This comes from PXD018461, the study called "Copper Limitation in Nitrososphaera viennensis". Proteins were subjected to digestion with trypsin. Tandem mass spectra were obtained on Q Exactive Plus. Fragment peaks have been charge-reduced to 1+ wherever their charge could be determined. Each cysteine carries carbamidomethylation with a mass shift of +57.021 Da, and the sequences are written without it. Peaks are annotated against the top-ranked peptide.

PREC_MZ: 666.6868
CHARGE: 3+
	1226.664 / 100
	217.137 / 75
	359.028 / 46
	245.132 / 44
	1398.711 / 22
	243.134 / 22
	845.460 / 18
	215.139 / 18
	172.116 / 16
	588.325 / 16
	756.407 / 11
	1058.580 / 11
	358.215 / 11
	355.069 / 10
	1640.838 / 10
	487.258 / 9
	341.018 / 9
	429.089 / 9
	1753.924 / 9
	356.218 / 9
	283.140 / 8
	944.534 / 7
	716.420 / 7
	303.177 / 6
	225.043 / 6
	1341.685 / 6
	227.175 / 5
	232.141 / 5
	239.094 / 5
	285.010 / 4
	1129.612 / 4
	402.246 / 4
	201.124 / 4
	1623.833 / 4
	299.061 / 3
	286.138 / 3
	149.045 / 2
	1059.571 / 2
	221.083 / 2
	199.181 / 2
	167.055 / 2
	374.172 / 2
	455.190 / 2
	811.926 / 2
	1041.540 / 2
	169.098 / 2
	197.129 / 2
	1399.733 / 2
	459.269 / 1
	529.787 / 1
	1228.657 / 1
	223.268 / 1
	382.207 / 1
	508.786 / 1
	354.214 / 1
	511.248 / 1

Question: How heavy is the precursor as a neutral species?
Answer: 1997.039 Da, where the mass equals 3 times (m/z − 1.00728).

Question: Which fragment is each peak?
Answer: 232.141 [y2+], 303.177 [y3+], 402.246 [y4+], 588.325 [y5+], 716.420 [y6+], 845.460 [y7+], 944.534 [y8+], 1058.580 [y9+], 529.787 [y9++], 1129.612 [y10+], 1226.664 [y11+], 1341.685 [y12+], 1398.711 [y13+], 756.407 [y14++], 1640.838 [y15+], 1753.924 [y16+], 245.132 [b2+], 358.215 [b3+], 487.258 [b4+], 1041.540 [y9-NH3+], 217.137 [a2+], 169.098 [internal PA], 199.181 [internal LL-CO], 215.139 [internal LE-CO], 227.175 [internal LL], 243.134 [internal LE], 283.140 [internal PAN], 286.138 [internal IGD], 356.218 [internal LLE], 382.207 [internal PANV], 511.248 [internal PANVE]

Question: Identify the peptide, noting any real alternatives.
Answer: MLLEIGDPANVEKWVAGR
Confidence in the match: near certain, 99%

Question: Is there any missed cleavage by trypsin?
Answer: The missed-cleavage count is 1, with no cut after K13.

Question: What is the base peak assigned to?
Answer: Peak at m/z 1226.664, assigned y11+: the last 11 residues (PANVEKWVAGR), charge 1+.

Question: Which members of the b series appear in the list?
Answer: b2, b3 and b4.